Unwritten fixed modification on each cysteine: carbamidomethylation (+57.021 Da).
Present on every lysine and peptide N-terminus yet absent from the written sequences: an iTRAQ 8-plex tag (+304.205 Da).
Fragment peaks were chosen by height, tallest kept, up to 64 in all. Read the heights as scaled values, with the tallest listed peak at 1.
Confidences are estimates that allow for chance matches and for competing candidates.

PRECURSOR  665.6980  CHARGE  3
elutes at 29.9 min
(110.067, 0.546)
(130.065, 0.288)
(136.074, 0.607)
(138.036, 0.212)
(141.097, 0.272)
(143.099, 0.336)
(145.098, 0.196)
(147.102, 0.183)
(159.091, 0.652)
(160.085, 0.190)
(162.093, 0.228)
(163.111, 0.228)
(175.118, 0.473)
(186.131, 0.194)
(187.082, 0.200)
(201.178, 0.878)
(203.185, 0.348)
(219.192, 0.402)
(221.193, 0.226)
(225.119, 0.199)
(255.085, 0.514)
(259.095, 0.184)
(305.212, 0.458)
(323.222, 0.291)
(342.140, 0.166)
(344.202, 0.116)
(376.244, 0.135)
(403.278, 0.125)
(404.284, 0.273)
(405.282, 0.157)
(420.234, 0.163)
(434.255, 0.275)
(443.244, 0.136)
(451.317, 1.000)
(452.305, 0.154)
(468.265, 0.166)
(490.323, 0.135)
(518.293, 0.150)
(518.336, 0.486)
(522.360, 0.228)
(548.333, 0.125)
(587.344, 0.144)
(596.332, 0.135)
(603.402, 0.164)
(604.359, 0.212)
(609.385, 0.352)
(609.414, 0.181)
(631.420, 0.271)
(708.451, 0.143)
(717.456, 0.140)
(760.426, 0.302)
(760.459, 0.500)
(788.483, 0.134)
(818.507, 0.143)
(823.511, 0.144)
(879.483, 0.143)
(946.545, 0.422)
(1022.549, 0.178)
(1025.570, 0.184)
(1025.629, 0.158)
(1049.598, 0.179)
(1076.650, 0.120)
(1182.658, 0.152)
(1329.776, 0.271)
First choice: VNIEWPEDVSAK (0.99)
Modified residues: only the fixed ones; Formula: C76[13C]14H143N21[15N]2O27; Calculated monoisotopic mass: 1994.0934 Da; Mass error: -10.6 ppm; Cleavages seen: 9 of 11; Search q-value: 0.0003; Neutral mass: 1994.072 Da
Assignments:
- 451.317: y1
- 159.091: W immonium
- 760.459: b4
- 518.336: b2
- 946.545: b5
- 609.385: y3
- 404.284: b1
- 631.420: b3
- 522.360: y2
- 1025.570: b6-H2O
- 1049.598: y7
- 468.265: y6-NH3++
- 603.402: a3
- 708.451: y4
- 490.323: a2

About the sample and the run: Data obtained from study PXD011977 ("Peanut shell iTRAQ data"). Species of origin: Arachis hypogaea. Experimental condition: run type: fraction series; material: shell; extract: high-pH reversed-phase peptide fraction; itraq channels: mixed treatment conditions. enzyme=trypsin. The measurements were made on TripleTOF 5600.